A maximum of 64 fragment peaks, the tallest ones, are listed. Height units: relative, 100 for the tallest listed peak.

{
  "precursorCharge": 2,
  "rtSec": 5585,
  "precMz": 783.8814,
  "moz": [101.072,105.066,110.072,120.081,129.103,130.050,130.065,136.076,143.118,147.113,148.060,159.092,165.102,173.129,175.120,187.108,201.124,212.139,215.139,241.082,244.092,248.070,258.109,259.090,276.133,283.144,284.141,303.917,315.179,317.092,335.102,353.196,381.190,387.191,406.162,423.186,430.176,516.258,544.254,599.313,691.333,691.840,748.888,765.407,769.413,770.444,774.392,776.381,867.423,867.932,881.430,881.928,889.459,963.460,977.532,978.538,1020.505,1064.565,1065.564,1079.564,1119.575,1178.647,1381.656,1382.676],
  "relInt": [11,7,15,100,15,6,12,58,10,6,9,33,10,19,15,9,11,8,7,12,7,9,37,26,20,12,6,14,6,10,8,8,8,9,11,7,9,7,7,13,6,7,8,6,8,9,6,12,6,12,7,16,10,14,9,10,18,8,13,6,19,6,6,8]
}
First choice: SC(cam)SIVMLTELEER, 0.90
Mods: carbamidomethylation on C2
Formula: C64H111N17O24S2
Calculated mass: 1565.7429 Da
Error: +3.4 ppm
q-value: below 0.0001
Organism: Mus musculus
What each peak is: 175.120 y1+; 248.070 b2+; 317.092 b3-H2O+; 335.102 b3+; 430.176 b4-H2O+; 776.381 y6+; 889.459 y7+; 1020.505 y8+; 1119.575 y9+

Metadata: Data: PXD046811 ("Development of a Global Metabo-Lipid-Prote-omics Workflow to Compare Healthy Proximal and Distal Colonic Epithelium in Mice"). The sample under study is from Mus musculus. Conditions of this sample: genotype: wild type; health: healthy. Digestion protease: trypsin. Acquisition details: instrument Q Exactive HF-X, fragmentation HCD.